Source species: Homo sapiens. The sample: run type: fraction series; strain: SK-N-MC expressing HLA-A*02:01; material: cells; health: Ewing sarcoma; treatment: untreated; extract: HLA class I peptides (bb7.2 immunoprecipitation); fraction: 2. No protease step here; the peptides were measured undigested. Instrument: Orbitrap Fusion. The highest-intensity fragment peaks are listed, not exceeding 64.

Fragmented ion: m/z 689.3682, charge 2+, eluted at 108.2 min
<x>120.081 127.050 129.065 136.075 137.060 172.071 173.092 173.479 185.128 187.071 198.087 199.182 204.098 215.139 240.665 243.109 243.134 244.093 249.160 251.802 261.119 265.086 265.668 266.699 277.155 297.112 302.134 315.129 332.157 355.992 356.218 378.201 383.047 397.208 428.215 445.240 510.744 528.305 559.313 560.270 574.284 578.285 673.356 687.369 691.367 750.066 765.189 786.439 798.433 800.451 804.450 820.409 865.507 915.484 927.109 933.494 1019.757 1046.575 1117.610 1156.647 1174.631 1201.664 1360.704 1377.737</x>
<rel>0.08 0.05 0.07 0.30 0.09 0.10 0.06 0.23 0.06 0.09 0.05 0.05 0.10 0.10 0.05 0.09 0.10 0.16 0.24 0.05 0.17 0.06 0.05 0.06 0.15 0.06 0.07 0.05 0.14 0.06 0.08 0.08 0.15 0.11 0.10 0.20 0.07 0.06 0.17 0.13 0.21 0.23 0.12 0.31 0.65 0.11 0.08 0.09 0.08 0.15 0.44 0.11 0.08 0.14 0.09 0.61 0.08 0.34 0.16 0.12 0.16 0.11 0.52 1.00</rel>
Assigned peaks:
internal AG: 129.065
immonium Y: 136.075
internal GN: 172.071
internal TA: 173.092
internal LA: 185.128
y2-NH3: 187.071
y2: 204.098
internal LT: 215.139
y3-H2O: 243.109
internal EI: 243.134
y3-NH3: 244.093
a2: 249.160
y3: 261.119
b2: 277.155
internal TAE: 302.134
y4-NH3: 315.129
y4: 332.157
internal EIL: 356.218
b3: 378.201
y5-NH3: 428.215
y5: 445.240
b5-H2O: 560.270
y6: 574.284
b5: 578.285
b6-H2O: 673.356
y7: 687.369
b6: 691.367
b7-H2O: 786.439
y8: 800.451
b7: 804.450
b8-H2O: 915.484
b8: 933.494
b9: 1046.575
b10: 1117.610
b11: 1174.631
Candidates:
#1 YLTAEILELAGNA 0.99
Modified residues: none
Chemical formula: C62H100N14O21
Intensity explained: 62%
Bonds covered: 9 of 12